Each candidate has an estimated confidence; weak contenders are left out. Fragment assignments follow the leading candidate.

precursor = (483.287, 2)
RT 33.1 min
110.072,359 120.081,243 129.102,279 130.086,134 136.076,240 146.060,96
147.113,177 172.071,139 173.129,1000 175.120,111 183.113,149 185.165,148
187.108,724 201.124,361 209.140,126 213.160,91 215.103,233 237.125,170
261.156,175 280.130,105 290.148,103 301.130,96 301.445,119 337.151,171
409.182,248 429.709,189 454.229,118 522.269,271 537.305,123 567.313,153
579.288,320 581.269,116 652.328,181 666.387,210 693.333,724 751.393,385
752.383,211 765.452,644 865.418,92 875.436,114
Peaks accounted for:
- y(1), 147.11
- y(4), 454.23
- y(5), 567.31
- y(6), 666.39
- y(7), 765.45
- b(2), 201.12
- y(1)-H2O, 129.10
- y(1)-NH3, 130.09
- b(2)-H2O, 183.11
- a(2), 173.13
- immonium Y, 136.08
Possible peptides:
  TVVVLSGYK (confidence 99%)
Modified residues: none
Calculated monoisotopic mass: 964.5593 Da
Bonds covered: 5 of 8
Species: Danio rerio
Neutral mass: 964.559 Da
Order taken from the database: T1-V2, S6-Y8

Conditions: Sampled organism(s): Danio rerio. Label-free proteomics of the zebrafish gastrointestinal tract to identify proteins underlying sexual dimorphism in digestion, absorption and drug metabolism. Sample details: material: gastrointestinal tract. Protease used: trypsin. The instrument in this experiment was Q Exactive HF; ions were fragmented by HCD.